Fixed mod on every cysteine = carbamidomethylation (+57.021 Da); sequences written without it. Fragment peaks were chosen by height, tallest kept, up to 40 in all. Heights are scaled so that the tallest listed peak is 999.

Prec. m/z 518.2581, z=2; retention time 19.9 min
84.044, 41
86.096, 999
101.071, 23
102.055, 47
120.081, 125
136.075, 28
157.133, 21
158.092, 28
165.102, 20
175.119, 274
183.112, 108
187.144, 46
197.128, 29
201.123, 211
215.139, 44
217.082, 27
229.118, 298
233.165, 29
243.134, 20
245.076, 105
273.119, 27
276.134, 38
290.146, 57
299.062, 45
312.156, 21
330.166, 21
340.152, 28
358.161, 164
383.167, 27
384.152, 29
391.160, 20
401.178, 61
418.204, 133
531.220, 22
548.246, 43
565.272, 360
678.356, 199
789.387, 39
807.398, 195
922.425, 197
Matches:
* IDELFQDR, confident
Molecular formula: C45H70N12O16 | Calculated monoisotopic mass: 1034.5033 Da | Intensity explained: 90% | Cleavages seen: 7 of 7 | Protein's organism: Homo sapiens | Neutral mass: 1034.502 Da | Termini: one end was not made by the enzyme
Fragment ions:
| m/z | ion |
|---|---|
| 84.044 | E-18 immonium |
| 86.096 | L/I immonium |
| 101.071 | Q immonium |
| 102.055 | E immonium |
| 120.081 | F immonium |
| 158.092 | y1-17 |
| 175.119 | y1 |
| 201.123 | a2 |
| 215.139 | internal-EL-28 |
| 217.082 | internal-DE-28 |
| 229.118 | b2 |
| 243.134 | internal-EL |
| 245.076 | internal-DE |
| 273.119 | y2-17 |
| 276.134 | internal-FQ |
| 290.146 | y2 |
| 330.166 | a3 |
| 340.152 | b3-18 |
| 358.161 | b3 |
| 391.160 | internal-FQD |
| 401.178 | y3-17 |
| 418.204 | y3 |
| 548.246 | y4-17 |
| 565.272 | y4 |
| 678.356 | y5 |
| 789.387 | y6-18 |
| 807.398 | y6 |
| 922.425 | y7 |

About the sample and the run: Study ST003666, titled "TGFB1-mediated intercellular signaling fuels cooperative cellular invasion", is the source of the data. This sample is of Homo sapiens origin. Conditioned media from leader and follower cultures; label-free LC-MS/MS proteomics on Orbitrap Fusion Lumos, searched against human UniProtKB/Swiss-Prot. Sample conditions: material: conditioned medium; strain: leader subpopulation. Cleaved with trypsin. MS2 spectra: HCD, acquired on Thermo Orbitrap Fusion Lumos Tribrid.